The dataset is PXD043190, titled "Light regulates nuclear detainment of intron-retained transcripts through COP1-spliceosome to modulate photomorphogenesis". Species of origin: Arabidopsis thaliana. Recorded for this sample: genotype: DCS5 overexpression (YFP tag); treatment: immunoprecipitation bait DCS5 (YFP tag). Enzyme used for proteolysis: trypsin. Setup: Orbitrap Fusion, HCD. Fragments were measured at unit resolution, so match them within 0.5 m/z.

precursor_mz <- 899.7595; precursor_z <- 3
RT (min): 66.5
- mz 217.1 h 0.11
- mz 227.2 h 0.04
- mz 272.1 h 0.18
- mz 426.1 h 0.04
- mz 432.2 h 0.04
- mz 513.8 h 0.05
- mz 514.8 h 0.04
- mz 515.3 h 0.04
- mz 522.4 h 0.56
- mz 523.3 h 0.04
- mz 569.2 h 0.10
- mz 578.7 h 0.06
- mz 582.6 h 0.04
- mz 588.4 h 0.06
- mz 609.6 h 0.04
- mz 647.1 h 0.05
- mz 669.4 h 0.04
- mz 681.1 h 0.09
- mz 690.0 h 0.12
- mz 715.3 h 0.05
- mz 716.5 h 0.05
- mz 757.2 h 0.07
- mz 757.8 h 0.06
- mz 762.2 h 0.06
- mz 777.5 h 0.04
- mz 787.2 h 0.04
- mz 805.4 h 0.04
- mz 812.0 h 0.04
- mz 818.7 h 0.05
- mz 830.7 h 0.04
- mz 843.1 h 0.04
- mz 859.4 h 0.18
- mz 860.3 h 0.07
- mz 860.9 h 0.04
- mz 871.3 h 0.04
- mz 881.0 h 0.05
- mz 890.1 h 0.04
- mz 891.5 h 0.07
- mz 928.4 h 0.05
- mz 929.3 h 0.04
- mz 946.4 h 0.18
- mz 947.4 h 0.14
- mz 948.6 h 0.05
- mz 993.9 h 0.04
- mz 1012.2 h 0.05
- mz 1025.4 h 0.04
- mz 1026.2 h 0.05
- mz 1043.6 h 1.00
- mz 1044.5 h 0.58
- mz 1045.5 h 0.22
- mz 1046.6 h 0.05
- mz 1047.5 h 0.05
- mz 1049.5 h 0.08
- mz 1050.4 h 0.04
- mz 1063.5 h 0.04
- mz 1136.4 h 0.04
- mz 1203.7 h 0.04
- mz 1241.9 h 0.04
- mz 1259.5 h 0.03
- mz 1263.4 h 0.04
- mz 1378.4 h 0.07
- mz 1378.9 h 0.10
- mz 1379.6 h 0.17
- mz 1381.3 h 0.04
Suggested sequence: SELDLDHPNIEDYLPSGSSINEPR (very likely)
Formula: C115H177N31O44
Monoisotopic mass: 2696.2566 Da
Intensity explained: 56%
Backbone bonds with an ion: 8 of 23
Source protein: Glycerol-3-phosphate acyltransferase 9 (GPAT9, Q8GWG0)
Taxon: Arabidopsis thaliana
Stretches of unproven order: S1-E2, L3-D12, Y13-L14, G17-S18, S19-I20, N21-E22, P23-R24
Annotated peaks: 1043.6 is y10 | 1044.5 is y10 13C | 522.4 is y10^2 | 859.4 is y8 | 946.4 is y9 | 272.1 is y2 | 690.0 is b12^2 | 217.1 is b2 | 1378.9 is b12 | 681.1 is b12-H2O^2 | 860.3 is y8 13C | 715.3 is y6 | 928.4 is y9-H2O | 515.3 is y4 | 929.3 is y9-H2O 13C